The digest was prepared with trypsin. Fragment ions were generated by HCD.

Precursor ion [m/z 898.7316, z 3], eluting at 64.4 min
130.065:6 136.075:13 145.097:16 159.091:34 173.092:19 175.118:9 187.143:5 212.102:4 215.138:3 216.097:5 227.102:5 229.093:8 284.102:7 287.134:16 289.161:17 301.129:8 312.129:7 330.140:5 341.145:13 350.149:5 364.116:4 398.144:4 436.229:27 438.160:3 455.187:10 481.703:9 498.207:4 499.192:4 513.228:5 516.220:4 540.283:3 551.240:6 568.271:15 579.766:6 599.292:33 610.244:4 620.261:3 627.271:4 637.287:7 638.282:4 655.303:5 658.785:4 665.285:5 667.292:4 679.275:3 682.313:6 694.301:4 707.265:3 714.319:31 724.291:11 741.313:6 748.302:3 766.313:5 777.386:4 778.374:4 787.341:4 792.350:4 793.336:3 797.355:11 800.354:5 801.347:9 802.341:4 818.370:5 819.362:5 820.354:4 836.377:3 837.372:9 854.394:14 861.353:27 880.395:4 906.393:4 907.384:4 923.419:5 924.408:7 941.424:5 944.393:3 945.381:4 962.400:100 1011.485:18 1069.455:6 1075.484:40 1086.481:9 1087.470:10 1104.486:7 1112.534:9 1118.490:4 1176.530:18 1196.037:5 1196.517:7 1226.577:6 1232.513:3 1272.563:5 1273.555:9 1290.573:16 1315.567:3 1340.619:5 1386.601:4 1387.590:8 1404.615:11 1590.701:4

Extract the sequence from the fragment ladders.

The neutral mass is 2693.173 Da for the 3+ precursor at m/z 898.7316.

Here is the y series, read from the C-terminus and starting from water plus a proton (19.018):
y1 175.118: +156.100 = R
y2 289.161: +114.043 = N
y3 436.229: +147.068 = F
y4 599.292: +163.063 = Y
y5 714.319: +115.027 = D
y6 861.353: +147.034 = M(+15.99)
y7 962.400: +101.047 = T
y8 1075.484: +113.084 = L/I
y9 1176.530: +101.046 = T
y(n) 1590.701: +414.171 = a stretch of undetermined residues
The whole peptide (MH+) lies 1103.48 above the last y ion, matching a stretch of undetermined residues

From a start of one proton (1.007), the b ions read from the N-terminal end:
b2 173.092: +172.085 = perhaps A + T (order unknown)
b3 287.134: +114.042 = N
b5 513.228: +226.094 = perhaps E + P (order unknown)
b6 627.271: +114.043 = N
b7 741.313: +114.042 = N
b8 854.394: +113.081 = L/I
b9 941.424: +87.030 = S
b10 1104.486: +163.062 = Y
b11 1290.573: +186.087 = W
b12 1404.615: +114.042 = N

b 1404.615 plus y 1176.530 differs from the neutral mass plus two protons by 114.04 = N

Sequence with mass gaps: <172.085>N<226.094>NNLSYWNNTLTM[+15.9949]DYFNR. L is written for L/I.

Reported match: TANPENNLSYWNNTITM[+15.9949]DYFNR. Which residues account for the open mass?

TA weighs 172.085, for the gap of 172.085.
PE weighs 226.095, for the gap of 226.094.
Calculated mass 2693.182 Da; observed 2693.173 Da.

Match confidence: very strong, 99%
What each peak is: immonium Y 136.075, a2 145.097, immonium W 159.091, b2 173.092, y1 175.118, int. TI-CO 187.143, int. NP 212.102, int. TI 215.138, int. NT 216.097, int. PE 227.102, int. NN 229.093, b3 287.134, y2 289.161, int. WN 301.129, int. NNT-H2O 312.129, int. NNT 330.140, int. NPE 341.145, int. YW 350.149, int. TM[+15.9949]D 364.116, y3 436.229, int. NPEN 455.187, y7++ 481.703, b5 513.228, int. WNNT 516.220, int. PENNL 568.271, y9-H2O++ 579.766, y4 599.292, b6-NH3 610.244, b6 627.271, int. PENNLS 655.303, y11-NH3++ 694.301, y5 714.319, b7-NH3 724.291, b7 741.313, y12-NH3++ 787.341, y6-CH4SO 797.355, b8-NH3 837.372, b8 854.394, y6 861.353, b9-H2O 923.419, b9-NH3 924.408, b9 941.424, y7-H2O 944.393, y7-NH3 945.381, y7 962.400, y8-CH4SO 1011.485, y8 1075.484, b10-H2O 1086.481, b10-NH3 1087.470, b10 1104.486, y9-CH4SO 1112.534, y9 1176.530, y10-CH4SO 1226.577, b11-H2O 1272.563, b11-NH3 1273.555, b11 1290.573, y11-CH4SO 1340.619, b12-H2O 1386.601, b12-NH3 1387.590, b12 1404.615, y12 1590.701